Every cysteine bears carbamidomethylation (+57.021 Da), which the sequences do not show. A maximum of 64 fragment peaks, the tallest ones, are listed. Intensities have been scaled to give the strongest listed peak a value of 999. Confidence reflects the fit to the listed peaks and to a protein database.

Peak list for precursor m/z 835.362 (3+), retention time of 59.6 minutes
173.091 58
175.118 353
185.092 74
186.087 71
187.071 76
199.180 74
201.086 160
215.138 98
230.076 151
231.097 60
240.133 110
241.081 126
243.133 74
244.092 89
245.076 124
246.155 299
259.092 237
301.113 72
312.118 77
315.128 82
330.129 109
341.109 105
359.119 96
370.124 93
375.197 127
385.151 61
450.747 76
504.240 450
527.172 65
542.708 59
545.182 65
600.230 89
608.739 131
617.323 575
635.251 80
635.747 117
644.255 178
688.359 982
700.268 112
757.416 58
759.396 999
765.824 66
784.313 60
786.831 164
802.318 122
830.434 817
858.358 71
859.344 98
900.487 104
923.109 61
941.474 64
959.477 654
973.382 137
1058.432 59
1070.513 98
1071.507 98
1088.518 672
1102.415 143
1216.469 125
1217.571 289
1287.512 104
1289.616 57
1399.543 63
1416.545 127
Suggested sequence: GGDEGEKEGNENAEEEAAAIEEAR 99%
Modified residues: none
Molecular formula: C98H154N30O47
Share of listed intensity explained: 89%
Bond coverage: 19 of 23
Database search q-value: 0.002
Precursor neutral mass: 2503.064 Da
Peptide ends: one end was not made by the enzyme
Order taken from the database: G1-D3, G5-E6, K7-E8
Fragment annotation: y1 (175.118) | y2 (246.155) | y3 (375.197) | y4 (504.240) | y5 (617.323) | y6 (688.359) | y7 (759.396) | y8 (830.434) | y9 (959.477) | y10 (1088.518) | y11 (1217.571) | b3 (230.076) | b4 (359.119) | b6 (545.182) | b8 (802.318) | b9 (859.344) | b10 (973.382) | b11 (1102.415) | b12 (1216.469) | b12(2+) (608.739) | b13 (1287.512) | b13(2+) (644.255) | b14 (1416.545) | y9-H2O (941.474) | y10-H2O (1070.513) | b4-H2O (341.109) | b6-H2O (527.172) | b8-H2O (784.313) | b11-H2O(2+) (542.708) | b12-NH3(2+) (600.230) | b13-H2O(2+) (635.251) | b13-NH3(2+) (635.747) | b14-NH3(2+) (700.268) | internal AE-CO (173.091) | internal NA (186.087) | internal EG (187.071) | internal AE (201.086) | internal IE-CO (215.138) | internal EE-CO (231.097) | internal EE-H2O (241.081) | internal IE (243.133) | internal NE (244.092) | internal DE (245.076) | internal EE (259.092) | internal EGN (301.113) | internal AEE-H2O (312.118) | internal ENA (315.128) | internal AEE (330.129)

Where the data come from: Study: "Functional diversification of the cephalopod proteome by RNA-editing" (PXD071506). Organisms in this study: Homo sapiens and Doryteuthis pealeii. enzyme=trypsin. Instrument: Orbitrap Exploris 480, HCD.